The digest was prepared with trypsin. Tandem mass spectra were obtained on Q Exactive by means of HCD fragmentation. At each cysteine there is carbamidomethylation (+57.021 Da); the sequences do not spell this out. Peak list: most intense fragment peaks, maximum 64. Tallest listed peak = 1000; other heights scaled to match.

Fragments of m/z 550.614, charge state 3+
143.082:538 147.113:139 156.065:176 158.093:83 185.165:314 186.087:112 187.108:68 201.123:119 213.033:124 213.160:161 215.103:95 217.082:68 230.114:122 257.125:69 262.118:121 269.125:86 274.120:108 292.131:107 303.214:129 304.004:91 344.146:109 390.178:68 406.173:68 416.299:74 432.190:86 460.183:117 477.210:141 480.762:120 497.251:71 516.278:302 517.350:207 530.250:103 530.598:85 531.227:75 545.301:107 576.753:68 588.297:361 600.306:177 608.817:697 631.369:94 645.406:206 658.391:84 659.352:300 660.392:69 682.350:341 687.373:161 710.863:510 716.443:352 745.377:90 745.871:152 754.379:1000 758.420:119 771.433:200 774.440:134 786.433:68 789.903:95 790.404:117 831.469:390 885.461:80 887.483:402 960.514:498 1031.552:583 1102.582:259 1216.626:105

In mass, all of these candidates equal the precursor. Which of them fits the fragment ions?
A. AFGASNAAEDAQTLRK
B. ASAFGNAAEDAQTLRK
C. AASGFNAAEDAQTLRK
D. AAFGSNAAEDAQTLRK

Answer: C
Matched b and y ion counts: 15 for A, 17 for B, 20 for C and 17 for D.

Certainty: confident, 99%
Annotated peaks: 147.113 -> y(1), 303.214 -> y(2), 416.299 -> y(3), 517.350 -> y(4), 645.406 -> y(5), 716.443 -> y(6), 831.469 -> y(7), 960.514 -> y(8), 480.762 -> y(8)^2, 1031.552 -> y(9), 516.278 -> y(9)^2, 1102.582 -> y(10), 1216.626 -> y(11), 608.817 -> y(11)^2, 682.350 -> y(12)^2, 710.863 -> y(13)^2, 754.379 -> y(14)^2, 789.903 -> y(15)^2, 143.082 -> b(2), 230.114 -> b(3), 600.306 -> y(11)-NH3^2, 745.377 -> y(14)-H2O^2, 745.871 -> y(14)-NH3^2, 269.125 -> b(4)-H2O, 531.227 -> b(6)-NH3, 158.093 -> int. NA-CO, 186.087 -> int. NA, 257.125 -> int. NAA, 262.118 -> int. FN, 274.120 -> int. SGF-H2O, 292.131 -> int. SGF, 390.178 -> int. GFNA, 406.173 -> int. SGFN, 790.404 -> y(15)^2 isotope
Probable second peptide in the scan: IVTVVPQDTK, charge 2, m/z 550.32; its peaks: 213.160 -> b(2), 588.297 -> y(5), 687.373 -> y(6), 786.433 -> y(7), 887.483 -> y(8)